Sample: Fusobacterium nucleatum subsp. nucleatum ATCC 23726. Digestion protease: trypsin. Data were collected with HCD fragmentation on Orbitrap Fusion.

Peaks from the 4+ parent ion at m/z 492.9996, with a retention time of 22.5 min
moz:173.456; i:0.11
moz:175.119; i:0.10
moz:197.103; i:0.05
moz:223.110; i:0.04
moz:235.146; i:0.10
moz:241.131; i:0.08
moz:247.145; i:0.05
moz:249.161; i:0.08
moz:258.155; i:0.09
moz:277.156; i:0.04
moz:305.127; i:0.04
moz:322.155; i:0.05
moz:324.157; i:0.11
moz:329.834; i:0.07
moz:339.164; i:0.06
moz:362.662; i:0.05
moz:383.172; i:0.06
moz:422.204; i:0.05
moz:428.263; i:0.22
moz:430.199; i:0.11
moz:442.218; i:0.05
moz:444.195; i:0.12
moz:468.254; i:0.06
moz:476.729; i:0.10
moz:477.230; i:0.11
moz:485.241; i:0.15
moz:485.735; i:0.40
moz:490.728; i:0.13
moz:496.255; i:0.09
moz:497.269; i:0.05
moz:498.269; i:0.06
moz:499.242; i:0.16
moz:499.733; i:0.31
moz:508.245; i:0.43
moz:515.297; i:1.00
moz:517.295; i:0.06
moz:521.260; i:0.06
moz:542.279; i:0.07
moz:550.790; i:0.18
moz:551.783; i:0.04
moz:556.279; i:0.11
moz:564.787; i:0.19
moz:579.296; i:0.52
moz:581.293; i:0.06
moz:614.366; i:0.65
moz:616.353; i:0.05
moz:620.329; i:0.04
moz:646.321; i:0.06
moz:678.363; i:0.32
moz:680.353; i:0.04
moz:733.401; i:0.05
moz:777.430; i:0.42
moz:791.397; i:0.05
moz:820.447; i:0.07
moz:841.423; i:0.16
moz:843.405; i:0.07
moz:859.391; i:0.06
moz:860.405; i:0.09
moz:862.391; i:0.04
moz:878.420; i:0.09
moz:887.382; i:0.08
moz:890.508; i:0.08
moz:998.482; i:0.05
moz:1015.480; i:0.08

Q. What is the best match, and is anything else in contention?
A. KYGFHGTSHLYVSGIM(ox)R [high]

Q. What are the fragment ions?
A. {"175.119": "y1", "305.127": "y2-17", "322.155": "y2", "339.164": "b9(3+)", "383.172": "internal HGTS", "428.263": "y4-64", "496.255": "b4", "499.242": "b9-18(2+)", "499.733": "b9-17(2+)", "508.245": "b9(2+)", "515.297": "y5-64", "556.279": "b10-17(2+)", "564.787": "b10(2+)", "579.296": "y5", "581.293": "y10-17(2+)", "614.366": "y6-64", "646.321": "b11(2+)", "678.363": "y6", "777.430": "y7-64", "791.397": "b7", "841.423": "y7", "860.405": "b8-18", "878.420": "b8", "890.508": "y8-64", "1015.480": "b9"}

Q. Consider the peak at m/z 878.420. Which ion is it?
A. m/z: 878.420 | Ion: b8 | Description: the first 8 residues (KYGFHGTS), charge 1+

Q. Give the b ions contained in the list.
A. b4, b7, b8, b9, b10 and b11.